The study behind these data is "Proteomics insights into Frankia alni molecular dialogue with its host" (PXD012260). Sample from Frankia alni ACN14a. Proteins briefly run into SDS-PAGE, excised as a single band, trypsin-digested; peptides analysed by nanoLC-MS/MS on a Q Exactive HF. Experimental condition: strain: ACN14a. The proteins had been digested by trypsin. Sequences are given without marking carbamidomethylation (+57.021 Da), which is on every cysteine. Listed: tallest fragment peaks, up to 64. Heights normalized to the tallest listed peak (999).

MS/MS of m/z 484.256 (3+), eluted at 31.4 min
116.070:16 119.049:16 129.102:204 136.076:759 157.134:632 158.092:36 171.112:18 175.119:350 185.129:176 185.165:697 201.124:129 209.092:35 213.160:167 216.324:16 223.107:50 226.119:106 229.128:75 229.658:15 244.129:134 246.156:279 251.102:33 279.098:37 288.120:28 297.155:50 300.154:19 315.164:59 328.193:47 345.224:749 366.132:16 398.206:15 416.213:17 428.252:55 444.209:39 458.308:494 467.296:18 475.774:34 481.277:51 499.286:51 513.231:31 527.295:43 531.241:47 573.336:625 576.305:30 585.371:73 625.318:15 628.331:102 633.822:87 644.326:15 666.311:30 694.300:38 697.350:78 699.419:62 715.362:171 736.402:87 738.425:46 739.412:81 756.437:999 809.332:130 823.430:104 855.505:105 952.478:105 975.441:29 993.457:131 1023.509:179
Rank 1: ALDKAESYDIVAR
Assignment confidence: confident
Competing matches: -
Species: Frankia alni; Neutral mass: 1449.746 Da; Residues whose order the peaks leave open: A1-L2
Fragment ions: 136.076 Y immonium, 157.134 a2, 158.092 y1-NH3, 171.112 VA internal, 175.119 y1, 185.129 b2, 223.107 SY-CO internal, 229.128 y2-NH3, 229.658 y4²⁺, 244.129 DK internal, 246.156 y2, 251.102 SY internal, 279.098 YD internal, 288.120 AES internal, 300.154 b3, 315.164 DKA internal, 345.224 y3, 366.132 SYD internal, 416.213 KAES internal, 428.252 b4, 444.209 DKAE internal, 458.308 y4, 481.277 b5-H2O, 499.286 b5, 573.336 y5, 576.305 y10²⁺, 628.331 b6, 633.822 y11²⁺, 697.350 b7-H2O, 715.362 b7, 736.402 y6, 823.430 y7, 952.478 y8, 975.441 b9-H2O, 993.457 b9, 1023.509 y9
Probably co-isolated: LVGNTPLVR/2 at m/z 484.80, with 213.160 b2, 585.371 y5, 699.419 y6, 756.437 y7, 855.505 y8